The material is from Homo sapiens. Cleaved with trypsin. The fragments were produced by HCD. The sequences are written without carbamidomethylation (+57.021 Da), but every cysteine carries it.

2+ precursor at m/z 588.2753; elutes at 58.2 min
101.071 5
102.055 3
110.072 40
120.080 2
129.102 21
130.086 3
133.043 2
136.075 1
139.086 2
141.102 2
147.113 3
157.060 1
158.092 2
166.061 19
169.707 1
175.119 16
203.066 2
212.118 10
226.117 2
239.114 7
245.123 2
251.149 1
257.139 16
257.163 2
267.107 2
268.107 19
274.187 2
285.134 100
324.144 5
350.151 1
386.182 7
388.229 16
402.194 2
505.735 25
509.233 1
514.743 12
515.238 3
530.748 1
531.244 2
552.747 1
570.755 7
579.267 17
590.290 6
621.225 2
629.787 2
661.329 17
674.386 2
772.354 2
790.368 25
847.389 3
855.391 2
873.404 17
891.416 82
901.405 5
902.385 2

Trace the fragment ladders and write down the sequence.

Precursor: m/z 588.2753; charge: 2+; neutral mass: 1174.536 Da.

Take water plus a proton (19.018) as the start and read the y series from the C-terminus:
y1 175.119: +156.101 = R
y2 274.187: +99.068 = V
y3 388.229: +114.042 = N
y5 590.290: +202.061 = a gap that may be A + M, or D + S (this step gives no order)
y6 661.329: +71.039 = A
y7 790.368: +129.039 = E
y8 891.416: +101.048 = T
The last y ion falls 284.13 short of MH+, which corresponds to a gap that may be F + H (this step gives no order)

Starting from a proton (1.007), the b series reads from the N-terminus:
b2 285.134: +284.127 = a gap that may be F + H (this step gives no order)
b3 386.182: +101.048 = T

What the steps support is [284.127 Da]TEA[202.061 Da]NVR; they leave the rest open.

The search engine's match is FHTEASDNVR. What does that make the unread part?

- FH: calculated 284.127, observed 284.127
- SD: calculated 202.059, observed 202.061
Its calculated mass is 1174.537 Da, and the precursor gives 1174.536.

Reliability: 99%
Peak identities:
- immonium E, 102.055
- immonium H, 110.072
- immonium F, 120.080
- y1-NH3, 158.092
- y1, 175.119
- int SD, 203.066
- int HT, 239.114
- a2, 257.139
- y2-NH3, 257.163
- y2, 274.187
- b2, 285.134
- b3, 386.182
- y3, 388.229
- y9-H2O++, 505.735
- y9++, 514.743
- parent-H2O++, 579.267
- y5, 590.290
- y6, 661.329
- y7-H2O, 772.354
- y7, 790.368
- y8-H2O, 873.404
- y8, 891.416